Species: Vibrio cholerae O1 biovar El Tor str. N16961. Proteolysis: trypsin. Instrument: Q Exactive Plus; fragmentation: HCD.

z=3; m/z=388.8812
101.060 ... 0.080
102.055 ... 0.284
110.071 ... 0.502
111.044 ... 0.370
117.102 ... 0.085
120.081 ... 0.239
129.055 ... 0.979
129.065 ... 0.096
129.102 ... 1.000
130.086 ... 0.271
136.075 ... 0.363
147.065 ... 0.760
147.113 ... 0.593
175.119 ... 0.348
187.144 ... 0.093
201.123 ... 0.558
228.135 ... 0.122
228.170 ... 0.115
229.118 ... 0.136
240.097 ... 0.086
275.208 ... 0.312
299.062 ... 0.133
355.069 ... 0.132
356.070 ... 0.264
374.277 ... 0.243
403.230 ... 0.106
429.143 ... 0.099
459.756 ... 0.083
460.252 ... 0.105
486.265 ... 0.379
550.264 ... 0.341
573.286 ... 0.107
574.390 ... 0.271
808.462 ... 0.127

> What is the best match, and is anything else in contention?
* VEQSM(ox)TVVKK (0.99)

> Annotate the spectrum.
y1-H2O = 129.102, y1 = 147.113, a2 = 201.123, y2 = 275.208, Imm-E = 102.055, y1-NH3 = 130.086, y5 = 574.390, y3 = 374.277, b2 = 229.118, y7 = 808.462, y8-NH3²⁺ = 460.252, y8-H2O²⁺ = 459.756

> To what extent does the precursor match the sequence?
The theoretical m/z is 388.8813, which gives an error of -0.2 ppm.

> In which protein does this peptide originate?
RbmA-like FnIII domain-containing protein (VC_0928, Q9KTH4), residues 262 to 271.

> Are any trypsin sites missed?
Yes; the enzyme missed 1, after K9.

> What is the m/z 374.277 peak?
Identity of m/z 374.277: y3 - the last 3 residues (VKK), charge 1+.